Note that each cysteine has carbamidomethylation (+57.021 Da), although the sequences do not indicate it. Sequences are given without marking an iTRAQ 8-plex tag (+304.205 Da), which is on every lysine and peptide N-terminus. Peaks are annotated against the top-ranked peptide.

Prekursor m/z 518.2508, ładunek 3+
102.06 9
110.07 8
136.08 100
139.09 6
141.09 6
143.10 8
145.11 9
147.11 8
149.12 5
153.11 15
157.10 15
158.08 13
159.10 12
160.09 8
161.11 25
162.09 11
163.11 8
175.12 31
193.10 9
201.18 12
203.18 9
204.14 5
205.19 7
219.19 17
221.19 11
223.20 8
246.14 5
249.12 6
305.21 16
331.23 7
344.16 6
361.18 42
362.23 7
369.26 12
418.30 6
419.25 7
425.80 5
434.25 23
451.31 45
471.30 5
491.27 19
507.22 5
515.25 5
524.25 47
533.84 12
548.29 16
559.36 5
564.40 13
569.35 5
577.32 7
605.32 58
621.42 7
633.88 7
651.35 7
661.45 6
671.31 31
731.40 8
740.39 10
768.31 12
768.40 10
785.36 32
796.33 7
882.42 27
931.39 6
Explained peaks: 175.12 -> y1; 361.18 -> y3; 524.25 -> y4; 671.31 -> y5; 785.36 -> y6; 434.25 -> b1; 491.27 -> b2; 548.29 -> b3; 605.32 -> b4; 882.42 -> b6; 344.16 -> y3-NH3; 507.22 -> y4-NH3; 931.39 -> y7-NH3; 577.32 -> a4; 102.06 -> imm(E); 136.08 -> imm(Y); 305.21 -> cleaved tag
Proposed peptide: EGGGYNFYGER (0.99)
Mods: only the fixed ones
Formula: C62[13C]7H97N18[15N]O22
Precursor mass error: +2.9 ppm
Intensity explained: 51%
Cleavages seen: 9 of 10
Organism: Phaeodactylum tricornutum
Precursor neutral mass: 1551.731 Da
Order taken from the database: G9-E10

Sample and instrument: Material from Phaeodactylum tricornutum was analysed. The sample: material: cells. Cleaved with trypsin. MS/MS acquired on LTQ Orbitrap Velos.